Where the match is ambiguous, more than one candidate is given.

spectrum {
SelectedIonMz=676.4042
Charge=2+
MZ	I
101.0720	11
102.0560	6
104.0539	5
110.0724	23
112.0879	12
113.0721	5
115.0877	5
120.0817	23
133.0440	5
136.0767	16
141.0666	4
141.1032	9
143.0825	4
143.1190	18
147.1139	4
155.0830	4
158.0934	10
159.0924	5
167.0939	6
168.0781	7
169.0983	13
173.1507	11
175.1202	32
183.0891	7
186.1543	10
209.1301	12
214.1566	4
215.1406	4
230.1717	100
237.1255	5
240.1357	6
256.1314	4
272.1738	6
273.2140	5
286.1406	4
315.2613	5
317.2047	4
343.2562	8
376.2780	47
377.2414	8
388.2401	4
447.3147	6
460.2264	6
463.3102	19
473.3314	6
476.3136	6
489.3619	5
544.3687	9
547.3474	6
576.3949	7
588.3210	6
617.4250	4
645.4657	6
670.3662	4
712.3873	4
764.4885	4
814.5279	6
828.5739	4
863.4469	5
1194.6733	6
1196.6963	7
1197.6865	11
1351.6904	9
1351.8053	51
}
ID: [+229.1629]-SAAEFGAIK[+229.1629] (confident, 99%)
Modified residues: a TMT 6/10/11-plex tag on the N-terminus and a TMT 6/10/11-plex tag on K9; Formula: C56[13C]8H104N12[15N]2O17; Calculated mass: 1350.7913 Da; Mass error: +1.9 ppm; Matched intensity: 38%; Organism: Cupriavidus necator
Identified fragments: y1 376.2780, y2 489.3619, y4 617.4250, y5 764.4885, b1 317.2047, b2 388.2401, b4 588.3210, b7 863.4469, p 1351.8053, immonium E 102.0560, immonium F 120.0817, intact tag 230.1717

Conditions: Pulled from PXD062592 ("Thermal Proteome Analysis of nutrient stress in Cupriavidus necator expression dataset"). The sample was taken from Cupriavidus necator H16. Recorded for this sample: strain: H16; material: cells. Digestion protease: trypsin. Mass spectrometer used: Q Exactive. The peak lists were processed by MaxQuant, which moves fragments of known charge to their 1+ m/z.